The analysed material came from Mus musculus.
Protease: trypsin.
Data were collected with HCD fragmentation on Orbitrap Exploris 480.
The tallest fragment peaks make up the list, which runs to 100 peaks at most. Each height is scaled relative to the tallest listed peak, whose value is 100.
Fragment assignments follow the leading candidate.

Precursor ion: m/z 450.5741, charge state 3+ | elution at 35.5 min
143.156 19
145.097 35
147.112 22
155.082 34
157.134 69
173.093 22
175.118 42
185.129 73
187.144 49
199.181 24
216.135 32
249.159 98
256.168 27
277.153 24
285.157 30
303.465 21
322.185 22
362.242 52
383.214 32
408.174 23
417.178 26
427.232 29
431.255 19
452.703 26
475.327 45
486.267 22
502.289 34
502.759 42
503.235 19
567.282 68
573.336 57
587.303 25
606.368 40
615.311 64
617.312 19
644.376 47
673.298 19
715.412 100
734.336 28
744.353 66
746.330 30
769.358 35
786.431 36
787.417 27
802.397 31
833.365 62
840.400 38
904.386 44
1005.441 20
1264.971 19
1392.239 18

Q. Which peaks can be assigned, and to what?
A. 147.112: y1 | 362.242: y3 | 475.327: y4 | 486.267: b4 | 606.368: y5 | 615.311: b5 | 744.353: b6

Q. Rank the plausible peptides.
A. LRDTEEMLSKK [0.99]
Probably co-isolated: YLATASTM(ox)DHAR [z=3] - 175.118: y1 | 277.153: b2 | 383.214: y3 | 746.330: y6 | 833.365: y7 | 1005.441: y9